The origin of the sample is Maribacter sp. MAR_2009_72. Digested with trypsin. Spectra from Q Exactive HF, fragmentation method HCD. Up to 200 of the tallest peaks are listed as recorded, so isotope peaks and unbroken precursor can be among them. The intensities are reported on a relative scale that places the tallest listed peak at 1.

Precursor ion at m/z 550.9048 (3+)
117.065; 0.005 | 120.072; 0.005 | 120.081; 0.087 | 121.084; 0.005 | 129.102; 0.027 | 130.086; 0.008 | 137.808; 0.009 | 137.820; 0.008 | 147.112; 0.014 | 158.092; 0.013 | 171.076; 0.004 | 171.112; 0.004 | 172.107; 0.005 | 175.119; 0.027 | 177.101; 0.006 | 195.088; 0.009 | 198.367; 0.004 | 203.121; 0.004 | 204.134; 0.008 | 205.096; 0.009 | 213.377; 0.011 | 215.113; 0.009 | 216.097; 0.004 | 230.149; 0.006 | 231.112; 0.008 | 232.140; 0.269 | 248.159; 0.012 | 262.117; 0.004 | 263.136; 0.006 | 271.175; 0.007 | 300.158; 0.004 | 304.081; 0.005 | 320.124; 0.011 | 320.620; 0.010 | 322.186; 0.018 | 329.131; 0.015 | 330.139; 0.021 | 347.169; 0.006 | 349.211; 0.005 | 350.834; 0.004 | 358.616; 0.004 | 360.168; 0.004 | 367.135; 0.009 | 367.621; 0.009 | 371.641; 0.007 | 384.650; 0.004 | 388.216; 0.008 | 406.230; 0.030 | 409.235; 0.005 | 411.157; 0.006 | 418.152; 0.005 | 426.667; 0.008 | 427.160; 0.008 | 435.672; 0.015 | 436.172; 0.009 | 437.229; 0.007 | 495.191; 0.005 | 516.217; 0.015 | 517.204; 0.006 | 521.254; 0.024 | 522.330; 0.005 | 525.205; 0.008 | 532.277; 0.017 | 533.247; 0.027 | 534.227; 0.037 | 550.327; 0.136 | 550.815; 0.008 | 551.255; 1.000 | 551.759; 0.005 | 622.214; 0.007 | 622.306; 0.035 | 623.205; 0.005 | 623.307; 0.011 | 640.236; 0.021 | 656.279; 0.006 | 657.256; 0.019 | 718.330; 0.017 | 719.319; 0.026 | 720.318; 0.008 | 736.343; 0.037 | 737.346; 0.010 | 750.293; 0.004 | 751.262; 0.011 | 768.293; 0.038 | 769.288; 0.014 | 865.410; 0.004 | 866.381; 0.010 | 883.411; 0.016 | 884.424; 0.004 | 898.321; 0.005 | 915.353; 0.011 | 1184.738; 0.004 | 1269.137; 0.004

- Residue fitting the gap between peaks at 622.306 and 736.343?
  Gap: 114.037 | Match: asparagine (N) | Residue mass: 114.043

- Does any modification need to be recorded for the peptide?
  No.

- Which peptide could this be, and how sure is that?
  GSEHNDQFNTDGTTK
Confidence: 99%

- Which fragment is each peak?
  117.065 [a2]; 120.081 [imm F]; 121.084 [imm F M+1]; 129.102 [y1-H2O]; 130.086 [y1-NH3]; 147.112 [y1]; 230.149 [y2-H2O]; 248.159 [y2]; 320.620 [b6^2+]; 349.211 [y3]; 360.168 [y7-NH3^2+]; 367.135 [internal-HND]; 384.650 [b7^2+]; 388.216 [y4-H2O]; 406.230 [y4]; 411.157 [b4]; 495.191 [internal-HNDQ]; 521.254 [y5]; 525.205 [b5]; 622.214 [b6-H2O]; 622.306 [y6]; 623.205 [b6-NH3]; 623.307 [y6 M+1]; 640.236 [b6]; 718.330 [y7-H2O]; 719.319 [y7-NH3]; 720.318 [y7-NH3 M+1]; 736.343 [y7]; 737.346 [y7 M+1]; 750.293 [b7-H2O]; 751.262 [b7-NH3]; 768.293 [b7]; 865.410 [y8-H2O]; 866.381 [y8-NH3]; 883.411 [y8]; 898.321 [b8-NH3]; 915.353 [b8]

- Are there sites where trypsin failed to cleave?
  No, none.

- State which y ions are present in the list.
  y1, y2, y3, y4, y5, y6, y7 and y8.

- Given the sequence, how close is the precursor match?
  The m/z should be 550.9045 in theory, so the error is +0.5 ppm.

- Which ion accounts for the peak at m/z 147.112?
  m/z 147.112 is y1: the last residue (K), charge 1+.